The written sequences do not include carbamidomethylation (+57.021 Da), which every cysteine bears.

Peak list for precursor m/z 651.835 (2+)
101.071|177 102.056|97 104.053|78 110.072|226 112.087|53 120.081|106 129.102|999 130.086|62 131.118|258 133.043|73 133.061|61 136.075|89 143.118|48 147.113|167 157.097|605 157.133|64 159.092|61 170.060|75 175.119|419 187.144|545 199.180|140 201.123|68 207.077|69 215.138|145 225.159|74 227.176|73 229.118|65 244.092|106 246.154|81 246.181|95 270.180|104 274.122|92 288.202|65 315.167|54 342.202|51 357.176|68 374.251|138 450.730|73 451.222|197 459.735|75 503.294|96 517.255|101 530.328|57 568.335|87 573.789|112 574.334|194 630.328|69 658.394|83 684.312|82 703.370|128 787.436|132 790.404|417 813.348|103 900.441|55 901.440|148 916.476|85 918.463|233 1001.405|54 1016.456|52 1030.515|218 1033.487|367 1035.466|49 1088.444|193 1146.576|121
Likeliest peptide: [Carbamyl]-ILDQSEAEKAR (confidence 99%)
PTMs: carbamylation on the N-terminus | Theoretical neutral mass: 1301.6575 Da | Matched intensity: 57% | Measured neutral mass: 1301.655 Da | Order not fixed by the main ion series: none
Assigned peaks:
  129.102 a1+
  157.097 b1+
  175.119 y1+
  790.404 y7+
  1033.487 y9+
  918.463 y8+
  451.222 y8-NH3++
  574.334 y5+
  101.071 imm(Q)
  901.440 y8-NH3+
  374.251 y3+
  703.370 y6+
  1146.576 y10+
  573.789 y10++
  244.092 int DQ
  270.180 b2+
  517.255 y9++
  102.056 imm(E)
  503.294 y4+
  246.154 y2+
  459.735 y8++
  450.730 y8-H2O++
  201.123 int LD-CO
  357.176 int LDQ
  229.118 int LD
  900.441 y8-H2O+
  112.087 imm(R-NH3)
  1016.456 y9-NH3+

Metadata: Sample species: Homo sapiens. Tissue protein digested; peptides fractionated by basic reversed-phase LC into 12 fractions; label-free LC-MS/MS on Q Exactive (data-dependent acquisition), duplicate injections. Recorded for this sample: material: lung tissue; clinical group: lung squamous cell carcinoma tumor; method: label-free LC-MS/MS, Q Exactive, basic reversed-phase fractionation; fraction: bRPLC fraction 12. The protease here was trypsin. The method of fragmentation was HCD.